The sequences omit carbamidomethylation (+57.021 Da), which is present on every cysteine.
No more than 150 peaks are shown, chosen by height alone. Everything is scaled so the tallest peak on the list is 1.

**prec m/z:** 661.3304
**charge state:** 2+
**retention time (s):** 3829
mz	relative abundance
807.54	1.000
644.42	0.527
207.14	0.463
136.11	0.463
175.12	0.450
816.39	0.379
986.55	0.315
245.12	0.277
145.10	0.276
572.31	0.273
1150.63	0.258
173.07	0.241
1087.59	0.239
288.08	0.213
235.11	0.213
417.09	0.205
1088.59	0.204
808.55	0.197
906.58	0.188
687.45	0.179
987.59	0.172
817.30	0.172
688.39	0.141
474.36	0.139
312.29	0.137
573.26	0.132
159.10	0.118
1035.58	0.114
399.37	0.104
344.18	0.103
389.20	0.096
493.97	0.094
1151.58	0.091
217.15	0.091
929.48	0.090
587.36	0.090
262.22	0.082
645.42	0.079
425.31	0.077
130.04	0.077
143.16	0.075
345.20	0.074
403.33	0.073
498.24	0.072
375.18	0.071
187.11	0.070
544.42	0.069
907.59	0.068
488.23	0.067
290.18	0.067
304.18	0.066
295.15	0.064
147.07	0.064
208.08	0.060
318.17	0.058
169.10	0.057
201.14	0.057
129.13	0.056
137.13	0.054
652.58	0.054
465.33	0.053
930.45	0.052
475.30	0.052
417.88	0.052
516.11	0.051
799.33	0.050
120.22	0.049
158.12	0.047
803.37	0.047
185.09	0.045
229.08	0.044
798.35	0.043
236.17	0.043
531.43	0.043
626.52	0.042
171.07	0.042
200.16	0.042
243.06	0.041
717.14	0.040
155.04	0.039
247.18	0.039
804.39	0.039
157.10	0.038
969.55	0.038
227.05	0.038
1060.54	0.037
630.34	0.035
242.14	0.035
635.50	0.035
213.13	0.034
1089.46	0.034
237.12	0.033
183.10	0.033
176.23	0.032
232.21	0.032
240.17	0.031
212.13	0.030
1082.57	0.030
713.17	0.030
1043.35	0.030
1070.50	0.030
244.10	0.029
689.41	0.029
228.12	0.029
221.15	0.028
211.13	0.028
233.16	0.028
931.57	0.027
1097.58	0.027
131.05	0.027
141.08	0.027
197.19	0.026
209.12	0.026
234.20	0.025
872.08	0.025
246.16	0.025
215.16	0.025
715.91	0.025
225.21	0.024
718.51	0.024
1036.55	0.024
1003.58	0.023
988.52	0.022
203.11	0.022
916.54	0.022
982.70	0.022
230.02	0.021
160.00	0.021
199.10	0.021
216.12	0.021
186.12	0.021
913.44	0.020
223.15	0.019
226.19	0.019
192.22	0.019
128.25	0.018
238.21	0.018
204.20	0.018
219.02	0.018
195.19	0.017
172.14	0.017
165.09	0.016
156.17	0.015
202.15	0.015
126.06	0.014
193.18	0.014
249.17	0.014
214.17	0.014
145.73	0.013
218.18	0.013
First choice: AYTGIEDFLHR
How sure: secure, 99%
Mods: none; Formula: C60H88N16O18; Calculated monoisotopic mass: 1320.6463 Da; Intensity explained: 37%; Bond coverage: 9 of 10; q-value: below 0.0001; Neutral mass: 1320.646 Da
Annotation: {"136.11": "Y immonium", "157.10": "y1-H2O", "158.12": "y1-NH3", "175.12": "y1", "207.14": "a2", "217.15": "b2-H2O", "235.11": "b2", "295.15": "y2-NH3", "312.29": "y2", "318.17": "b3-H2O", "344.18": "y5^2", "375.18": "b4-H2O", "425.31": "y3", "488.23": "b5-H2O", "493.97": "y8^2", "572.31": "y4", "573.26": "y4 iso1", "687.45": "y5", "816.39": "y6", "817.30": "y6 iso1", "929.48": "y7", "930.45": "y7 iso1", "986.55": "y8", "987.59": "y8 iso1", "1070.50": "y9-NH3", "1087.59": "y9", "1088.59": "y9 iso1"}

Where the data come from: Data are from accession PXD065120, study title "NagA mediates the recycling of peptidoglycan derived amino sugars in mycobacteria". The sample was taken from Mycolicibacterium smegmatis. Conditions of this sample: material: whole cells; medium: Middlebrook 7H9; time: mid-exponential phase (OD600 0.8); genotype: wild type. Cleavage enzyme: trypsin. Note that the instrument was Orbitrap Fusion. Low-resolution MS/MS; allow 0.5 m/z on fragment masses.